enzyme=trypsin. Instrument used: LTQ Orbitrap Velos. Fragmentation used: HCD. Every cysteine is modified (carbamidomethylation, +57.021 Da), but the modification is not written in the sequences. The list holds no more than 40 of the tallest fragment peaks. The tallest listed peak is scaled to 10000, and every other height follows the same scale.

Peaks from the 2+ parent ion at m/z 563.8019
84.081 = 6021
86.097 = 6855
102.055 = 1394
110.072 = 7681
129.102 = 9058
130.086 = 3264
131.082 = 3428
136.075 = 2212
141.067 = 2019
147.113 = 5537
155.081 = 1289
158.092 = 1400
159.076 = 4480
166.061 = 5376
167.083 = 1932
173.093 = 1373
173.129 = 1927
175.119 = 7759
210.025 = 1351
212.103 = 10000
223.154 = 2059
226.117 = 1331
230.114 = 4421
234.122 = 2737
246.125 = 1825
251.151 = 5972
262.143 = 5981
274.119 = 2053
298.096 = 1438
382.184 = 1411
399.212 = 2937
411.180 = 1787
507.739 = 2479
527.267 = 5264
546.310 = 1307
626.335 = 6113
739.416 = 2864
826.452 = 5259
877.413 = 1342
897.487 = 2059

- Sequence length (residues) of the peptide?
  11 amino acid residues.

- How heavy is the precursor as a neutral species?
  Multiplying (m/z − 1.00728) by 2 gives a neutral mass of 1125.589 Da.

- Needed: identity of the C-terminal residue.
  R = arginine.

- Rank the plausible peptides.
  * ASAASLVQHSR	0.99

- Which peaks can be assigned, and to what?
  86.097 (immonium L/I); 110.072 (immonium H); 131.082 (a2); 141.067 (b2-H2O); 158.092 (y1-NH3); 159.076 (b2); 175.119 (y1); 212.103 (b3-H2O); 230.114 (b3); 382.184 (y3-NH3); 399.212 (y3); 527.267 (y4); 626.335 (y5); 739.416 (y6); 826.452 (y7); 897.487 (y8)

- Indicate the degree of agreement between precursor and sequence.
  The m/z should be 563.8018 in theory, so the error is +0.2 ppm.

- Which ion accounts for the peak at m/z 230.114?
  That's b3 at m/z 230.114, in other words the first 3 residues (ASA), charge 1+.

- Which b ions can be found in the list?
  b2 and b3.